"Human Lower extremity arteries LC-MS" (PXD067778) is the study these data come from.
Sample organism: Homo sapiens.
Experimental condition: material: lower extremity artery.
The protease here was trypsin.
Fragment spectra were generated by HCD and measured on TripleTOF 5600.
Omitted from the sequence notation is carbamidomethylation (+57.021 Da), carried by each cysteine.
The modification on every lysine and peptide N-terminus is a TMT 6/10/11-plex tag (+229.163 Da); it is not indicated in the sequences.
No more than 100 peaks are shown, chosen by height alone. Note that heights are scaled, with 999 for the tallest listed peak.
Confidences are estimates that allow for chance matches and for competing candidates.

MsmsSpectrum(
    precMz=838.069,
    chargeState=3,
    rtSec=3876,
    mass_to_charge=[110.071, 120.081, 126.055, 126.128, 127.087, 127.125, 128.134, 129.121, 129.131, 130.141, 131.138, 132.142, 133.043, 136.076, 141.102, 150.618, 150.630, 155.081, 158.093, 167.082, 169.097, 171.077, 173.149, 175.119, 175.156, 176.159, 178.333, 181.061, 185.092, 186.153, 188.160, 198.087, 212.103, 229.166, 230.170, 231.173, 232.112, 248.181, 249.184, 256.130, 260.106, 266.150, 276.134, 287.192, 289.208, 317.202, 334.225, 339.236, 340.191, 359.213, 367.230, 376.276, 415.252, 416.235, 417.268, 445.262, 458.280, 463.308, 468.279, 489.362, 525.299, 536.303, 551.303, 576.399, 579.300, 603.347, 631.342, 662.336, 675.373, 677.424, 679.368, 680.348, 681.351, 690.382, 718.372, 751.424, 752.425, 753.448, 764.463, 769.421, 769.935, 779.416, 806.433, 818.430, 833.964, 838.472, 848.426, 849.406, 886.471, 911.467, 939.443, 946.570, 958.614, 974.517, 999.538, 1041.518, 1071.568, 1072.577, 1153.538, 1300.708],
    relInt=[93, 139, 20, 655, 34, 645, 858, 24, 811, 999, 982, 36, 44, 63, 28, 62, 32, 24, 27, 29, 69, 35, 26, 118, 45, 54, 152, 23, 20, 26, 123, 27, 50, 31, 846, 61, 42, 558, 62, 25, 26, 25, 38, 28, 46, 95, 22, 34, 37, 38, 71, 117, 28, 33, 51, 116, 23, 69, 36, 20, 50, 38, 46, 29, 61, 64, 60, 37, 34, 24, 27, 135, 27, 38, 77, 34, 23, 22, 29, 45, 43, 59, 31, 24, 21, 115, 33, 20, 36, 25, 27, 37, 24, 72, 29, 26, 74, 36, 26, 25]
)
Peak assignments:
reporter ion 130.141
reporter ion 131.138
reporter ion 128.134
whole tag 230.170
reporter ion 129.131
reporter ion 126.128
reporter ion 127.125
b4 680.348
y1 175.119
y10 1071.568
y9 974.517
imm(Y) 136.076
b3 579.300
whole tag iso1 231.173
b5 779.416
a3 551.303
imm(C(cam)) 133.043
b1 359.213
b4-H2O 662.336
y10 iso1 1072.577
reporter ion iso1 132.142
a5 751.424
y6 675.373
b2 416.235
y7 806.433
y1-NH3 158.093
b4 iso1 681.351
b6 939.443
b8 1153.538
a5 iso1 752.425
Rank 1: EGYTVCVDCQPPAMNSVSLR
Match probability: 0.99
PTMs: only the fixed ones
Explained intensity: 65%
From protein: Somatomedin-B and thrombospondin type-1 domain-containing protein (SBSPON, Q8IVN8)
Species: Homo sapiens
Order taken from the database: V7-D8, C9-Q10, P12-A13, N15-L19